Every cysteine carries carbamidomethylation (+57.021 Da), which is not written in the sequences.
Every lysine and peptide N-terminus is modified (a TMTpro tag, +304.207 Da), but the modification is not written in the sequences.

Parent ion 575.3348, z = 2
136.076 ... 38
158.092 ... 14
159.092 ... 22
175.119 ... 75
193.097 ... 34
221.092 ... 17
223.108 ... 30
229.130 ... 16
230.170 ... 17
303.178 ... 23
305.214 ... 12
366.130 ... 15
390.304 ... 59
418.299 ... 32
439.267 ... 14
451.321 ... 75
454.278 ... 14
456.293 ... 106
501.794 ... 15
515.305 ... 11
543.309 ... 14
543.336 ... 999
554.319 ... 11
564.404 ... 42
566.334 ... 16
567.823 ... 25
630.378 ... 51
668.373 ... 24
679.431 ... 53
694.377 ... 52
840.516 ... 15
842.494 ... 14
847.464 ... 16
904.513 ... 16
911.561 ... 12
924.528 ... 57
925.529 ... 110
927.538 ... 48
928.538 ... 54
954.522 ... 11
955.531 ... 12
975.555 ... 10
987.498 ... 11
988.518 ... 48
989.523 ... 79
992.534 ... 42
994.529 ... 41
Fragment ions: 543.336: p-CH4SO++, 456.293: y4+, 175.119: y1+, 390.304: a1+, 694.377: b3+, 630.378: b3-CH4SO+, 418.299: b1+, 668.373: y6-CH4SO+, 566.334: p-H2O++, 229.130: y2-NH3+, 904.513: b5+, 840.516: b5-CH4SO+, 439.267: y4-NH3+, 158.092: y1-NH3+, 305.214: intact tag, 975.555: b6+
Peptide call: IM[+15.9949]EPLAR
Confidence in the match: 95%
Modifications: oxidation on M2 | Elemental formula: C44[13C]7H89N11[15N]2O14S | Theoretical neutral mass: 1148.6548 Da | Error: +0.2 ppm | Source protein: Protein CEBPZOS (Cebpzos, Q8BTE5) | Protein positions: 4-10 | Precursor neutral mass: 1148.655 Da | Residues whose order the peaks leave open: M2-E3, P4-L5

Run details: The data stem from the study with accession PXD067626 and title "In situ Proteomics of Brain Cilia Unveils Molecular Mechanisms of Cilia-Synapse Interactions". The sample was sourced from Mus musculus. Sample conditions: extract: streptavidin-enriched biotinylated proteins; fraction: fraction 7. Protease used: trypsin. Fragmentation was carried out by HCD.